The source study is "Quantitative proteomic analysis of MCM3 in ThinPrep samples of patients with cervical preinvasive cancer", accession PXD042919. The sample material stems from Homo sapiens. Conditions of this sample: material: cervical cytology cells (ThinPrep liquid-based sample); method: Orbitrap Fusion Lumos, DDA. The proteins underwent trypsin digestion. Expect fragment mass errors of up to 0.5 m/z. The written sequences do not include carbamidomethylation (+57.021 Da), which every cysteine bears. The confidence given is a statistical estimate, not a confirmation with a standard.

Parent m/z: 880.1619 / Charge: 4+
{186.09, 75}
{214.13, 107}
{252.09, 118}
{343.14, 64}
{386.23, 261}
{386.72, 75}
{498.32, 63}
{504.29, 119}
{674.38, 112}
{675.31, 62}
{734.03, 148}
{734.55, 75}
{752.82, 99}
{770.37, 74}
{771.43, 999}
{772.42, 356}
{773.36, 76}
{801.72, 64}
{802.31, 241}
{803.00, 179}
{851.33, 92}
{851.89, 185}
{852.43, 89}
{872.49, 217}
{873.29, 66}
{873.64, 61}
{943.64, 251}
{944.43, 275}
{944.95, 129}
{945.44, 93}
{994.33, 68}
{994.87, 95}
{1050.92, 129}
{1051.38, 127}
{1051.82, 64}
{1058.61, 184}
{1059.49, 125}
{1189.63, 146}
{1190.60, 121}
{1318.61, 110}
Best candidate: NHEEEMKEFSN[+0.9840]QVVGQVNVEMDATPGIDLTR
Match confidence: tentative
Alternatives: NHEEEMKEFSNQ[+0.9840]VVGQVNVEMDATPGIDLTR (doubtful)
Source protein: Keratin, type I cytoskeletal 13 (KRT13, P13646); Species: Homo sapiens; Observed mass: 3516.618 Da
Fragment matches for the leading candidate: 252.09: b2 | 386.72: y7²⁺ | 504.29: y4 | 674.38: y6 | 675.31: y6 iso1 | 734.03: b19³⁺ | 752.82: b12²⁺ | 770.37: b6 | 771.43: y7 | 772.42: y7 iso1 | 802.31: b13²⁺ | 851.89: b14²⁺ | 872.49: y8 | 943.64: y9 | 944.43: b16²⁺ | 994.33: b17²⁺ | 1050.92: b18²⁺ | 1058.61: y10 | 1059.49: y10 iso1 | 1189.63: y11 | 1190.60: y11 iso1 | 1318.61: y12